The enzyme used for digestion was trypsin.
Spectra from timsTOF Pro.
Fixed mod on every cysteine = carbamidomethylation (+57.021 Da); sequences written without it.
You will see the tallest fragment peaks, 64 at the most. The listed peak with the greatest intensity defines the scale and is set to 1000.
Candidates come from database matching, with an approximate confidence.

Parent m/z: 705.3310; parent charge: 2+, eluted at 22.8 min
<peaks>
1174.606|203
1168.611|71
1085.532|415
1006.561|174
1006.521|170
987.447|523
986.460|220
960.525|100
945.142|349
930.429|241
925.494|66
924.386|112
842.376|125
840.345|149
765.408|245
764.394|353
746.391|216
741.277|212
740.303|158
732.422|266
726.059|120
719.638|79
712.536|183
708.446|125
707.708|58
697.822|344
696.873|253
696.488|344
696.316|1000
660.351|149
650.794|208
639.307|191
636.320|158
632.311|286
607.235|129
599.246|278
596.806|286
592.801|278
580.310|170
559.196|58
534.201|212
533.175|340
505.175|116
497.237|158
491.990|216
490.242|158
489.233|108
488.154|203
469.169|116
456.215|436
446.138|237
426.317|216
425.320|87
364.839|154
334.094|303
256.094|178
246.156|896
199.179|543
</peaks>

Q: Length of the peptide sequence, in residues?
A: The peptide has 12 residues.

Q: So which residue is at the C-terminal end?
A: Arginine, R.

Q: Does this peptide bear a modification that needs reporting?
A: No.

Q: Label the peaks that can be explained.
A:
246.156,y2 +AR
489.233,y4 +QD
636.320,y5 +F
764.394,y6 +K
1006.521,y8 +EI
596.806,y10^2+ +DA
533.175,b5
746.391,y6-H2O
1174.606,y10-H2O
505.175,a5
696.316,p-H2O^2+

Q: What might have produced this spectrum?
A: CGDAEIKFQDAR
Estimated confidence: near certain
Other possibilities: -

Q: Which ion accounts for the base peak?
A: m/z 696.316 corresponds to p-H2O^2+, i.e. the whole peptide after loss of water.